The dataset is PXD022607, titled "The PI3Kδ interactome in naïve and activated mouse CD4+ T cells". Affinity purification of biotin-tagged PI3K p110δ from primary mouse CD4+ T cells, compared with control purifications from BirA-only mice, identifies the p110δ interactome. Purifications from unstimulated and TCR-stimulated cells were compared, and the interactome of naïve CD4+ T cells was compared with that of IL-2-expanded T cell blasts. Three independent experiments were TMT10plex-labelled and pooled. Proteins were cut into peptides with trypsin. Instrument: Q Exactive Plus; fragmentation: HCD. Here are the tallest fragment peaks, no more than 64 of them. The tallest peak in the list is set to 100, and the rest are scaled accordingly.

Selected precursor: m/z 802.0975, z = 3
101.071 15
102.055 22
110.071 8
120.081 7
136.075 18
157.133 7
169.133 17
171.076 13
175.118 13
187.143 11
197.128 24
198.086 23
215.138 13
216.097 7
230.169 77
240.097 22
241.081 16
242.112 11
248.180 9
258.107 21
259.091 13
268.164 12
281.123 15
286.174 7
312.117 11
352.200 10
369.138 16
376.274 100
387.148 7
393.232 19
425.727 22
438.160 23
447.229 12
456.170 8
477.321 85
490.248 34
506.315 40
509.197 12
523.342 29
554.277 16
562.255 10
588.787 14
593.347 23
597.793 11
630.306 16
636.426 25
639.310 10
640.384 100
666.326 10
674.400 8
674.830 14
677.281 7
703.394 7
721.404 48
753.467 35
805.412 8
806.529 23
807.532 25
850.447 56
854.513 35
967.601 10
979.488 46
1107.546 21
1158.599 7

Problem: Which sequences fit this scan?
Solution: (+229.16)-YISQEEQSTAALTLYTK(+229.16)
Est. probability: 0.90
Alternatives: none found

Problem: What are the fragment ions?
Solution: 101.07 imm. Q; 102.06 imm. E; 136.08 imm. Y; 187.14 int. LT-CO; 197.13 int. LT-H2O; 198.09 int. SQ-H2O; 215.14 int. LT; 216.10 int. SQ; 230.17 cleaved tag; 240.10 int. QE-H2O; 241.08 int. EE-H2O; 258.11 int. QE; 259.09 int. EE; 268.16 int. ALT-H2O; 286.17 int. ALT; 369.14 int. QEE-H2O; 376.27 y1; 387.15 int. QEE; 393.23 b1; 477.32 y2; 506.32 b2; 593.35 b3; 640.38 y3; 703.39 b4-H2O; 721.40 b4; 753.47 y4; 850.45 b5; 854.51 y5; 967.60 y6; 979.49 b6; 1107.55 b7

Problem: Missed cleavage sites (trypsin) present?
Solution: Zero.

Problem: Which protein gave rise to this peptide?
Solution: HAUS augmin-like complex subunit 3 (Haus3, Q8QZX2), residues 203 to 219.